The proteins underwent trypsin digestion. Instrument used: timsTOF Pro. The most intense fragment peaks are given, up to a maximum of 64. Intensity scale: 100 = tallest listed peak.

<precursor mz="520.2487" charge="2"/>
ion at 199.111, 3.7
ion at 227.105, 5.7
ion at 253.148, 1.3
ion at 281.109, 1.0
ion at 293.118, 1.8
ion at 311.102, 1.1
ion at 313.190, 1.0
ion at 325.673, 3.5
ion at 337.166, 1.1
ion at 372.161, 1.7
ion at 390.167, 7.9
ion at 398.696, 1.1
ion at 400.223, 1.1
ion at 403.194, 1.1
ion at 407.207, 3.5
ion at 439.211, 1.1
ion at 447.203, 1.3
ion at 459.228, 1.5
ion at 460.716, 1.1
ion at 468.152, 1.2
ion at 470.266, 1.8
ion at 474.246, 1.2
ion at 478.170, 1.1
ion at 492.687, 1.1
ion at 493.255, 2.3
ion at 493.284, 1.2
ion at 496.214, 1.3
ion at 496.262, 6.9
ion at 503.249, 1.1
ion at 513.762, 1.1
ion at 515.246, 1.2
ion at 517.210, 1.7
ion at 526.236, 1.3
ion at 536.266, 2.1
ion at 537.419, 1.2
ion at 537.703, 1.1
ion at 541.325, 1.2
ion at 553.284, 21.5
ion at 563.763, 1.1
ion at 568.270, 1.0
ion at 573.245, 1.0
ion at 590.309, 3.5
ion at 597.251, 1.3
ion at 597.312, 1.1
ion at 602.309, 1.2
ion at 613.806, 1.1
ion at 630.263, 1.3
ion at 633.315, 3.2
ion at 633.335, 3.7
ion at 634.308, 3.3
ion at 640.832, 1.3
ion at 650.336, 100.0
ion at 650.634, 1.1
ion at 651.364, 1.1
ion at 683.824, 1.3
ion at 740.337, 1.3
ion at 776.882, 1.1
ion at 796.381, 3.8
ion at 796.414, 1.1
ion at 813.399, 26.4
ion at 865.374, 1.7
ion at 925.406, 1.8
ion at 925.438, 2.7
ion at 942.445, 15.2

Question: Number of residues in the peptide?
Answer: Residue count: 9.

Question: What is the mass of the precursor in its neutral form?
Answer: Multiplying (m/z − 1.00728) by 2 gives a neutral mass of 1038.483 Da.

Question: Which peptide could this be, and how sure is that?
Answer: PEYPGPSHR, probability 0.99

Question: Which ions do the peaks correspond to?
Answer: {"650.336": "y6", "813.399": "y7", "553.284": "y5", "942.445": "y8", "390.167": "b3", "496.262": "y4", "227.105": "b2", "796.381": "y7-17", "199.111": "a2", "325.673": "y6^2", "407.207": "y7^2", "633.315": "y6-17", "536.266": "y5-17", "925.406": "y8-17", "865.374": "b8", "372.161": "b3-18", "526.236": "b5-18", "398.696": "y7-17^2"}

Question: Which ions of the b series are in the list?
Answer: b2, b3 and b8.